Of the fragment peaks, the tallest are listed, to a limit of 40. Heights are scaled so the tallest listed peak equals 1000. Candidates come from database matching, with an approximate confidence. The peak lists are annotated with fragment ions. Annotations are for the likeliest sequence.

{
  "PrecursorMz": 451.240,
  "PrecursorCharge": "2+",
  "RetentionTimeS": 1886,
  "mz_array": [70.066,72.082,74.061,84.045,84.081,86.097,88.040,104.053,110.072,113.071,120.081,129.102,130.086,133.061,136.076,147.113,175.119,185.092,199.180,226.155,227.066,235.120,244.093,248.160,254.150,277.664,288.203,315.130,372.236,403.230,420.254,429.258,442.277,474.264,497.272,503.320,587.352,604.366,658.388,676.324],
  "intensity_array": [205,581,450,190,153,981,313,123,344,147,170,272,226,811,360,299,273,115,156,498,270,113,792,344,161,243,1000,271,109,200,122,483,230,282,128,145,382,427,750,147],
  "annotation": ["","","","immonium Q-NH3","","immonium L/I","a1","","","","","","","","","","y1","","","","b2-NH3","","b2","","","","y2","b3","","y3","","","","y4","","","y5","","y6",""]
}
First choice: DQALADLR, probability 0.99
Elemental formula: C37H64N12O14; Calculated monoisotopic mass: 900.4665 Da; Intensity explained: 43%; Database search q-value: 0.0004; From protein: Phage tail protein (Pden_1996, A1B3J4); Location: 387-394; Protein's organism: Paracoccus denitrificans; Neutral mass: 900.465 Da; Stretches of unproven order: D1-Q2

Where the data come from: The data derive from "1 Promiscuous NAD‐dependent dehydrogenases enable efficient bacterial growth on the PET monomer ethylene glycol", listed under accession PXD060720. The sample analysed here came from Paracoccus denitrificans SD1. Recorded for this sample: material: cells. Digestion enzyme: trypsin. Spectra were recorded on Orbitrap Exploris 480 using HCD fragmentation.